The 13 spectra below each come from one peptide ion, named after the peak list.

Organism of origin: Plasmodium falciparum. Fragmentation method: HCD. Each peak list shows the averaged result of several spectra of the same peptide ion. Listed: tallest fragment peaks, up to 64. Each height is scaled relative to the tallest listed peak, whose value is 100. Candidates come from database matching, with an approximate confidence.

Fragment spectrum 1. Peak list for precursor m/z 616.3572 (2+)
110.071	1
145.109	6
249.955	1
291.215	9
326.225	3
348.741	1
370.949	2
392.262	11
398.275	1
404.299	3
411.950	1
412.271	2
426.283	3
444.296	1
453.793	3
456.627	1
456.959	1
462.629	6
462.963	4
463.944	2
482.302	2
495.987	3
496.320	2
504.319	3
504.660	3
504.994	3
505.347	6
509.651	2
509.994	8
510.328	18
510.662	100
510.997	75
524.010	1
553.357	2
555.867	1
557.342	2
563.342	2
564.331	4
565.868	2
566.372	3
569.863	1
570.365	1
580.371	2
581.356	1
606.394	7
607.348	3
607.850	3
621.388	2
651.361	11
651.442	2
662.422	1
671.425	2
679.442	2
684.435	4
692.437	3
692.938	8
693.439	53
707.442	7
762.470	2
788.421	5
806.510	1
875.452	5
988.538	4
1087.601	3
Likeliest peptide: [+144.1021]-VLSHSC[+57.0215]LK[+144.1021] [high]
Modifications: an iTRAQ 4-plex tag on the N-terminus, carbamidomethylation on C6 and an iTRAQ 4-plex tag on K8; Share of listed intensity explained: 15%; Protein match: Probable ATP-dependent helicase PF08_0048 (PF08_0048, C0H4W3)
What each peak is:
291.215  y1+
404.299  y2+
564.331  y3+
651.361  y4+
788.421  y5+
875.452  y6+
988.538  y7+
444.296  b3+
581.356  b4+
426.283  b3-H2O+
563.342  b4-H2O+
553.357  a4+
607.348  p-H2O++
607.850  p-NH3++
110.071  immonium H
145.109  intact tag

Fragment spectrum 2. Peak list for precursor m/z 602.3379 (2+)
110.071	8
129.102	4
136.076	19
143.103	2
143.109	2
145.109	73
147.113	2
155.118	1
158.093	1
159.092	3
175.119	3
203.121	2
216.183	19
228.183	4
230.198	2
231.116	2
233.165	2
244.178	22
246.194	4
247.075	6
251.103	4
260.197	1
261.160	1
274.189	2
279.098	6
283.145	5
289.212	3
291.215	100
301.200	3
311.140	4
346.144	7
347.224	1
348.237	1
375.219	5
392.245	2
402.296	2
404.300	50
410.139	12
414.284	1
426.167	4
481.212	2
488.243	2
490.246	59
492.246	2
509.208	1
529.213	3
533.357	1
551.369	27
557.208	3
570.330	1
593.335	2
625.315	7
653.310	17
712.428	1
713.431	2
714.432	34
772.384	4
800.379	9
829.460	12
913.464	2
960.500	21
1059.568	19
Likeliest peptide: [+144.1021]-VMDYFIK[+144.1021] [very high]
Modifications: an iTRAQ 4-plex tag on the N-terminus and an iTRAQ 4-plex tag on K7; Share of listed intensity explained: 85%
What each peak is:
291.215  y1+
404.300  y2+
551.369  y3+
714.432  y4+
829.460  y5+
960.500  y6+
244.178  b1+
375.219  b2+
490.246  b3+
653.310  b4+
800.379  b5+
913.464  b6+
274.189  y1-NH3+
533.357  y3-H2O+
216.183  a1+
347.224  a2+
625.315  a4+
772.384  a5+
593.335  p-H2O++
233.165  internal FI-CO
247.075  internal MD
251.103  internal DY-CO
261.160  internal FI
279.098  internal DY
283.145  internal YF-CO
311.140  internal YF
410.139  internal MDY
426.167  internal DYF
557.208  internal MDYF
136.076  immonium Y
145.109  intact tag

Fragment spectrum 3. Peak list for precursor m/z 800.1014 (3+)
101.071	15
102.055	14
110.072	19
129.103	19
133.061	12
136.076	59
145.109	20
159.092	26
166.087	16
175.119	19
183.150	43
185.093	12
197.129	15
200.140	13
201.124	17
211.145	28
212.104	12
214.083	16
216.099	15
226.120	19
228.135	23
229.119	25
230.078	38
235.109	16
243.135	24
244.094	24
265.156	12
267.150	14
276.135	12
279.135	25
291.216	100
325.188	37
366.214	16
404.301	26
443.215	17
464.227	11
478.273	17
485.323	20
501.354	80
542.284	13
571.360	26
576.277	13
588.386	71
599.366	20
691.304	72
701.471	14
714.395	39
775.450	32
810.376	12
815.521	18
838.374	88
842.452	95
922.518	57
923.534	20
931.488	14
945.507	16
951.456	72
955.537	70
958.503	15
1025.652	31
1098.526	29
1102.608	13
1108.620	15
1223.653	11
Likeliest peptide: [+144.1021]-TNSEDFLFFQPINISPIK[+144.1021] [very high]
Modifications: an iTRAQ 4-plex tag on the N-terminus and an iTRAQ 4-plex tag on K18; Share of listed intensity explained: 40%
What each peak is:
291.216  y1+
404.301  y2+
501.354  y3+
588.386  y4+
701.471  y5+
815.521  y6+
1025.652  y8+
576.277  b4+
691.304  b5+
838.374  b6+
951.456  b7+
1098.526  b8+
571.360  y4-NH3+
810.376  a6+
325.188  internal PIN
101.071  immonium Q
102.055  immonium E
145.109  intact tag

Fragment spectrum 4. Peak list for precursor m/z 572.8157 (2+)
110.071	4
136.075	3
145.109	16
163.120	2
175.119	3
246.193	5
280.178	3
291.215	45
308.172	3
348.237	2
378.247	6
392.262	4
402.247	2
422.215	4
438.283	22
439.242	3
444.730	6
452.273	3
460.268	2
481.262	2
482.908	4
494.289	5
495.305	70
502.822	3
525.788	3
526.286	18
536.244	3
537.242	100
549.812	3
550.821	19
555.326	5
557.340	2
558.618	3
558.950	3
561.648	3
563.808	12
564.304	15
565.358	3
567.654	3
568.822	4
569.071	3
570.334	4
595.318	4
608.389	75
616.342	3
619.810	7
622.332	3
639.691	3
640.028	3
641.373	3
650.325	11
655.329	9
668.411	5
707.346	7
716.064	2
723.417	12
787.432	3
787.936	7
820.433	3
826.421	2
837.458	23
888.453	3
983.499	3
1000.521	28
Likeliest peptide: [+144.1021]-YNDIGFK[+144.1021] [very high]
Modifications: an iTRAQ 4-plex tag on the N-terminus and an iTRAQ 4-plex tag on K7; Share of listed intensity explained: 66%
What each peak is:
291.215  y1+
438.283  y2+
495.305  y3+
608.389  y4+
723.417  y5+
837.458  y6+
308.172  b1+
422.215  b2+
537.242  b3+
650.325  b4+
707.346  b5+
820.433  y6-NH3+
280.178  a1+
622.332  a4+
563.808  p-H2O++
564.304  p-NH3++
136.075  immonium Y
145.109  intact tag

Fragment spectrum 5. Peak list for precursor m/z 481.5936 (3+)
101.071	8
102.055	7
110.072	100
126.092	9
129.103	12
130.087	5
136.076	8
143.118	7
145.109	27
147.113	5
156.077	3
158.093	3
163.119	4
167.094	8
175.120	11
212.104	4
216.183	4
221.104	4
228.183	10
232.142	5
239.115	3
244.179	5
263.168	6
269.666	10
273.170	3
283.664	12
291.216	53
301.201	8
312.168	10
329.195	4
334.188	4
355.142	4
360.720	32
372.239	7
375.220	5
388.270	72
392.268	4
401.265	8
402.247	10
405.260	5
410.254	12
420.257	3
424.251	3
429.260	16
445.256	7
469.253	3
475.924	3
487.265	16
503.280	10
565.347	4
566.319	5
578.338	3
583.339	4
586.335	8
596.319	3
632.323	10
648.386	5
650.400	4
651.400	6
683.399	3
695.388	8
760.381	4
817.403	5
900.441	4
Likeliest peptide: [+144.1021]-VMQEQGTHPK[+144.1021] [very high]
Modifications: an iTRAQ 4-plex tag on the N-terminus and an iTRAQ 4-plex tag on K10; Share of listed intensity explained: 50%
What each peak is:
291.216  y1+
388.270  y2+
263.168  y3++
683.399  y5+
244.179  b1+
375.220  b2+
503.280  b3+
632.323  b4+
760.381  b5+
817.403  b6+
900.441  b7-H2O+
216.183  a1+
475.924  p-NH3+++
221.104  internal TH-H2O
239.115  internal TH
101.071  immonium Q
102.055  immonium E
110.072  immonium H
145.109  intact tag

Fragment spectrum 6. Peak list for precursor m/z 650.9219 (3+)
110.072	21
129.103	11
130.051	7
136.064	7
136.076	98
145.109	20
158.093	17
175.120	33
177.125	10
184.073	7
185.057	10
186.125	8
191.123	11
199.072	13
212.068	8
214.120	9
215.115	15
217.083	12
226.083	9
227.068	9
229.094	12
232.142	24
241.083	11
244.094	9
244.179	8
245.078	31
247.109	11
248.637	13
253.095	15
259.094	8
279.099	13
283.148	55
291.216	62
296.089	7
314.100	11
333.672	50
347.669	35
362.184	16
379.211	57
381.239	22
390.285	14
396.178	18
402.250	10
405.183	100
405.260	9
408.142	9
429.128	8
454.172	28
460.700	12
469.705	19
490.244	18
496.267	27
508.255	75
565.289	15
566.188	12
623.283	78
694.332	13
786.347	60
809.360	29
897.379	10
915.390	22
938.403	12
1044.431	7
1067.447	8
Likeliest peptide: [+144.1021]-VHDS[+79.9663]EDEEYDEFGR [very high]
Modifications: an iTRAQ 4-plex tag on the N-terminus and phosphorylation on S4; Share of listed intensity explained: 76%
What each peak is:
175.120  y1+
232.142  y2+
379.211  y3+
508.255  y4+
623.283  y5+
786.347  y6+
915.390  y7+
1044.431  y8+
244.179  b1+
381.239  b2+
191.123  b2++
496.267  b3+
248.637  b3++
454.172  b6++
158.093  y1-NH3+
215.115  y2-NH3+
362.184  y3-NH3+
490.244  y4-H2O+
897.379  y7-H2O+
565.289  b4-H3PO4+
283.148  b4-H3PO4++
694.332  b5-H3PO4+
347.669  b5-H3PO4++
809.360  b6-H3PO4+
405.183  b6-H3PO4++
938.403  b7-H3PO4+
469.705  b7-H3PO4++
1067.447  b8-H3PO4+
217.083  internal ED-CO
227.068  internal ED-H2O
241.083  internal EE-H2O
245.078  internal ED
253.095  internal HD
259.094  internal EE
279.099  internal YD
408.142  internal EYD
110.072  immonium H
136.076  immonium Y
145.109  intact tag

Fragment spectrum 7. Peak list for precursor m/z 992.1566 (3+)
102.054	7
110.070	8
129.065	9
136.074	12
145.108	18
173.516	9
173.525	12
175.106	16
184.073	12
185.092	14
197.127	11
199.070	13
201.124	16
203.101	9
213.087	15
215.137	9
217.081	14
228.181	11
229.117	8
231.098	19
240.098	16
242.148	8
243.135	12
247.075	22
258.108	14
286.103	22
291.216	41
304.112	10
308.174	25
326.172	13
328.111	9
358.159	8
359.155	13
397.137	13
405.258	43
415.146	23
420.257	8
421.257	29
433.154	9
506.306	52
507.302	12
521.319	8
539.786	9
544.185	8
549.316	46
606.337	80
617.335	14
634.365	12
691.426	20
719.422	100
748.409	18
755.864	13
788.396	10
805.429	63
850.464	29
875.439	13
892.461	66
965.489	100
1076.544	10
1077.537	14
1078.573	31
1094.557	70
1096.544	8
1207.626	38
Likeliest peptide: [+144.1021]-YIQGIMDIESDTEQITTSGNQTNK[+144.1021] [very high]
Modifications: an iTRAQ 4-plex tag on the N-terminus and an iTRAQ 4-plex tag on K24; Share of listed intensity explained: 88%
What each peak is:
291.216  y1+
405.258  y2+
506.306  y3+
634.365  y4+
748.409  y5+
805.429  y6+
892.461  y7+
1094.557  y9+
308.174  b1+
421.257  b2+
549.316  b3+
606.337  b4+
719.422  b5+
850.464  b6+
965.489  b7+
1078.573  b8+
1207.626  b9+
617.335  y4-NH3+
788.396  y6-NH3+
875.439  y7-NH3+
1076.544  y9-H2O+
1077.537  y9-NH3+
521.319  a3+
691.426  a5+
175.106  internal TT-CO
185.092  internal TT-H2O
197.127  internal IT-H2O
199.070  internal ES-H2O
201.124  internal DI-CO
203.101  internal TT
213.087  internal TE-H2O
215.137  internal IT
217.081  internal ES
229.117  internal DI
231.098  internal TE
240.098  internal EQ-H2O
242.148  internal IQ
243.135  internal IE
247.075  internal MD
258.108  internal EQ
286.103  internal SDT-H2O
304.112  internal SDT
358.159  internal DIE
359.155  internal TEQ
433.154  internal ESDT
102.054  immonium E
136.074  immonium Y
145.108  intact tag
507.302  y3+ isotope

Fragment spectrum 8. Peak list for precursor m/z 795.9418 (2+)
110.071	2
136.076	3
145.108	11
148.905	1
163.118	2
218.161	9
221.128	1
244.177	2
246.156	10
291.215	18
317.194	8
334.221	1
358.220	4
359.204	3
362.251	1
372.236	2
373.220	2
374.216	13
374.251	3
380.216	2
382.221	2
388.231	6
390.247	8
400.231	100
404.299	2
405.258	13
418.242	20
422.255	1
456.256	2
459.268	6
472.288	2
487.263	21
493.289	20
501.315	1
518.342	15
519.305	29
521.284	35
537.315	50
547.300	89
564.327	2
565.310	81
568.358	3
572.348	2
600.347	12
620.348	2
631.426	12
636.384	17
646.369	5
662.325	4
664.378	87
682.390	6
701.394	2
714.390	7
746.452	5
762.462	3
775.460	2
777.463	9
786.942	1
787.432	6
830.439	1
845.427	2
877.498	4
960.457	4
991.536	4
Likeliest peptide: [+144.1021]-VNELNMDILNK[+144.1021] [very high]
Modifications: an iTRAQ 4-plex tag on the N-terminus and an iTRAQ 4-plex tag on K11; Share of listed intensity explained: 19%
What each peak is:
291.215  y1+
405.258  y2+
518.342  y3+
631.426  y4+
746.452  y5+
877.498  y6+
991.536  y7+
244.177  b1+
358.220  b2+
487.263  b3+
600.347  b4+
714.390  b5+
845.427  b6+
960.457  b7+
388.231  y2-NH3+
501.315  y3-NH3+
459.268  a3+
572.348  a4+
786.942  p-H2O++
787.432  p-NH3++
145.108  intact tag

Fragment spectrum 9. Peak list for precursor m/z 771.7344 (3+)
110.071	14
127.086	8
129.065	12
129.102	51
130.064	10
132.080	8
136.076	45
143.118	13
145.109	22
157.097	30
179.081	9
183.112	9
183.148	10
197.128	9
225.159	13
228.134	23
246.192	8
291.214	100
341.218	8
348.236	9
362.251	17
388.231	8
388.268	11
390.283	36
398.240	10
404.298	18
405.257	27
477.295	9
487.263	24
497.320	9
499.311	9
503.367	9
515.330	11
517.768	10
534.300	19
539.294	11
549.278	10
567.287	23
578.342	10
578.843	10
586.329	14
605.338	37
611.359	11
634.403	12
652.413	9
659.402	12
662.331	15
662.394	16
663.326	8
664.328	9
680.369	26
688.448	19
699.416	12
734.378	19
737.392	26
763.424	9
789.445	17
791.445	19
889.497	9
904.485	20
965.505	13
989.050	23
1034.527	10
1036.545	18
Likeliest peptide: [+144.1021]-TGTYIGIDAMLEGLEAENK[+144.1021] [very high]
Modifications: an iTRAQ 4-plex tag on the N-terminus and an iTRAQ 4-plex tag on K19; Share of listed intensity explained: 40%
What each peak is:
291.214  y1+
405.257  y2+
534.300  y3+
605.338  y4+
734.378  y5+
904.485  y7+
1034.527  y18++
567.287  b4+
680.369  b5+
737.392  b6+
965.505  b8+
1036.545  b9+
388.231  y2-NH3+
549.278  b4-H2O+
539.294  a4+
136.076  immonium Y
145.109  intact tag

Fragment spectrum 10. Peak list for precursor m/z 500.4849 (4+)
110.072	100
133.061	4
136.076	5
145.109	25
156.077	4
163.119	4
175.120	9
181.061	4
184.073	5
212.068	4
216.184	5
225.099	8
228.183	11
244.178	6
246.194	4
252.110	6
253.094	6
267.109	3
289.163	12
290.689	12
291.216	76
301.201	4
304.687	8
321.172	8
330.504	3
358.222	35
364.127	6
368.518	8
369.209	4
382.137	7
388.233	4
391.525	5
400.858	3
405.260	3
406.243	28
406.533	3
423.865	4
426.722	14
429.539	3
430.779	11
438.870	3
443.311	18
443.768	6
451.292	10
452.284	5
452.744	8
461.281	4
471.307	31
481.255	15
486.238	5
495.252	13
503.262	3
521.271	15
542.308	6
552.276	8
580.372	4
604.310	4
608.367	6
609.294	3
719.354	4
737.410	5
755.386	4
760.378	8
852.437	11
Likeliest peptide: [+144.1021]-VNIHEDHNNNM[+15.9949]DDK[+144.1021] [very high]
Modifications: an iTRAQ 4-plex tag on the N-terminus, oxidation on M11 and an iTRAQ 4-plex tag on K14; Share of listed intensity explained: 71%
What each peak is:
291.216  y1+
406.243  y2+
521.271  y3+
244.178  b1+
358.222  b2+
471.307  b3+
608.367  b4+
304.687  b4++
737.410  b5+
369.209  b5++
852.437  b6+
426.722  b6++
495.252  b7++
330.504  b7+++
552.276  b8++
368.518  b8+++
609.294  b9++
406.533  b9+++
388.233  y2-H2O+
503.262  y3-H2O+
604.310  y4-CH4SO+
216.184  a1+
443.311  a3+
580.372  a4+
225.099  internal DH-CO
252.110  internal HN
253.094  internal DH
267.109  internal HE
364.127  internal HED-H2O
382.137  internal HED
110.072  immonium H
145.109  intact tag

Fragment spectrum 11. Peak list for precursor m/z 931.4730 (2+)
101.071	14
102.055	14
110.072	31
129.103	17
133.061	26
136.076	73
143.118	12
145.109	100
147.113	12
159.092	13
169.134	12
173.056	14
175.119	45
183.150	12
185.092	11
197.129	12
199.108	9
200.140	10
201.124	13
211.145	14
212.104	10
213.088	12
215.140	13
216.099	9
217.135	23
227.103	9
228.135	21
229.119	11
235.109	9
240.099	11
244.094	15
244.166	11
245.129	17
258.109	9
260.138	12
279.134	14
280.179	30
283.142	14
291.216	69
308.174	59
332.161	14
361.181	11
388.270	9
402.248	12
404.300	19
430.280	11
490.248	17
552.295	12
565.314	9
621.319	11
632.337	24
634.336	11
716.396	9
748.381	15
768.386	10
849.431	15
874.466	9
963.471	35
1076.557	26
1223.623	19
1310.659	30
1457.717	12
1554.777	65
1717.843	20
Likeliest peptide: [+144.1021]-YPFSFLNTSC[+57.0215]VNLR [very high]
Modifications: an iTRAQ 4-plex tag on the N-terminus and carbamidomethylation on C10; Share of listed intensity explained: 46%
What each peak is:
175.119  y1+
402.248  y3+
748.381  y6+
849.431  y7+
963.471  y8+
1076.557  y9+
1223.623  y10+
1310.659  y11+
1457.717  y12+
1554.777  y13+
308.174  b1+
552.295  b3+
621.319  b4-H2O+
768.386  b5-H2O+
280.179  a1+
332.161  internal PFS
136.076  immonium Y
145.109  intact tag

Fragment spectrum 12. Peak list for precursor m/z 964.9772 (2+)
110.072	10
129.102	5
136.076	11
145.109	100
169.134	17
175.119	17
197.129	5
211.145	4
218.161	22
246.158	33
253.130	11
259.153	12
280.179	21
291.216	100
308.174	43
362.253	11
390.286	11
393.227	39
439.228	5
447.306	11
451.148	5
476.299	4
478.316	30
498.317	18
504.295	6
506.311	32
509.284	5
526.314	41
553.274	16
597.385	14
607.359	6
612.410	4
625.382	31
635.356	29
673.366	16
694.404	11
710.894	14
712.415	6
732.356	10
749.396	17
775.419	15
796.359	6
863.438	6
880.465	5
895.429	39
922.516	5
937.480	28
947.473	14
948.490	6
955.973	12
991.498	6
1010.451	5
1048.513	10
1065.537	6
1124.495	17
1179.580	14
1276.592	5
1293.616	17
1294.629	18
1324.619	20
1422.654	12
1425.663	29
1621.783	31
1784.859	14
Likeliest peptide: [+144.1021]-YPVTSINDVNENTYR [very high]
Modifications: an iTRAQ 4-plex tag on the N-terminus; Share of listed intensity explained: 33%
What each peak is:
175.119  y1+
439.228  y3+
553.274  y4+
796.359  y6+
895.429  y7+
1010.451  y8+
1124.495  y9+
1324.619  y11+
1425.663  y12+
1621.783  y14+
308.174  b1+
504.295  b3+
280.179  a1+
476.299  a3+
955.973  p-H2O++
136.076  immonium Y
145.109  intact tag

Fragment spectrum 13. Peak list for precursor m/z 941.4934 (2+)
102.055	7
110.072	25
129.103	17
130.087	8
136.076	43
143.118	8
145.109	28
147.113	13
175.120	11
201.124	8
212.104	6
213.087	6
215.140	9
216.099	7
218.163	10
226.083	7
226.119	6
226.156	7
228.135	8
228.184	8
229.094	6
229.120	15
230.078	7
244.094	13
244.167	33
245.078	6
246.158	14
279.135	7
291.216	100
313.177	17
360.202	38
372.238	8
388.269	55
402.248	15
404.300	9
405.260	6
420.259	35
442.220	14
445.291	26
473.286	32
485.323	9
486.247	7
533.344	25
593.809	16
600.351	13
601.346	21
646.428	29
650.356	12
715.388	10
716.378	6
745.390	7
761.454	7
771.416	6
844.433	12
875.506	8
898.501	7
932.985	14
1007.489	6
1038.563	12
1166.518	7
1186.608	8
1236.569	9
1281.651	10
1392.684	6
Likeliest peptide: [+144.1021]-TNIQNEYNDLLEK[+144.1021] [very high]
Modifications: an iTRAQ 4-plex tag on the N-terminus and an iTRAQ 4-plex tag on K13; Share of listed intensity explained: 60%; Protein match: Protein PFC0760c (PFC0760c, O77384)
What each peak is:
291.216  y1+
420.259  y2+
533.344  y3+
646.428  y4+
761.454  y5+
875.506  y6+
1038.563  y7+
1281.651  y9+
246.158  b1+
360.202  b2+
473.286  b3+
601.346  b4+
715.388  b5+
844.433  b6+
1007.489  b7+
1236.569  b9+
402.248  y2-H2O+
1392.684  y10-NH3+
218.163  a1+
445.291  a3+
932.985  p-NH3++
201.124  internal DL-CO
216.099  internal NE-CO
226.083  internal NE-H2O
228.135  internal NI
229.120  internal DL
230.078  internal ND
244.094  internal NE
102.055  immonium E
136.076  immonium Y
145.109  intact tag